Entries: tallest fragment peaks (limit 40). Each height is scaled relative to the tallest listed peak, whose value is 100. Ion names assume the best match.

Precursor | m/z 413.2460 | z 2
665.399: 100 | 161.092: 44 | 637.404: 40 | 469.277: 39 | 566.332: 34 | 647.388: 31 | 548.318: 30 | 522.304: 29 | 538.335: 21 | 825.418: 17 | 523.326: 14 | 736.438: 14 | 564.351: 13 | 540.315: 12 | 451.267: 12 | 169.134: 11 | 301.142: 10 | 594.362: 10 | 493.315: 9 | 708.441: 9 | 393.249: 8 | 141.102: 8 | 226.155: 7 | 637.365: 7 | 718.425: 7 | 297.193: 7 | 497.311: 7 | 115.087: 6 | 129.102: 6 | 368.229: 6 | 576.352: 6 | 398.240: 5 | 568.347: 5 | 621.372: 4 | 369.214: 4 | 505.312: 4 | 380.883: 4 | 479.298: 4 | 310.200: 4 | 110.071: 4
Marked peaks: 161.092 -> y(2) +AA; 297.193 -> b(3) +APK; 368.229 -> b(4) +A; 469.277 -> b(5) +T; 566.332 -> b(6) +P; 665.399 -> b(7) +V; 736.438 -> b(8) +A; 369.214 -> y(8)-NH3^2+; 451.267 -> b(5)-H2O; 548.318 -> b(6)-H2O; 647.388 -> b(7)-H2O; 718.425 -> b(8)-H2O; 141.102 -> a(2); 538.335 -> a(6); 637.404 -> a(7); 708.441 -> a(8); 226.155 -> int PK; 398.240 -> int PKAT; 594.362 -> int PKATPV
Call: APKATPVAA [0.95]
Mods: none | Formula: C37H64N10O11 | Calculated mass: 824.4756 Da | Mass error: +2.2 ppm | Explained intensity: 70% | Cleavages seen: 6 of 8 | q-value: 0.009 | Neutral mass: 824.477 Da | Stretches of unproven order: A1-K3

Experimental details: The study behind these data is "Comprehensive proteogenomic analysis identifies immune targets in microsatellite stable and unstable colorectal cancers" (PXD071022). The sample originates from Homo sapiens. Sample conditions: material: primary tumor tissue (colon); clinical group: colorectal adenocarcinoma; extract: HLA class I peptides (W6/32 immunoprecipitation). Digestion enzyme: none used. Spectra from Orbitrap Ascend.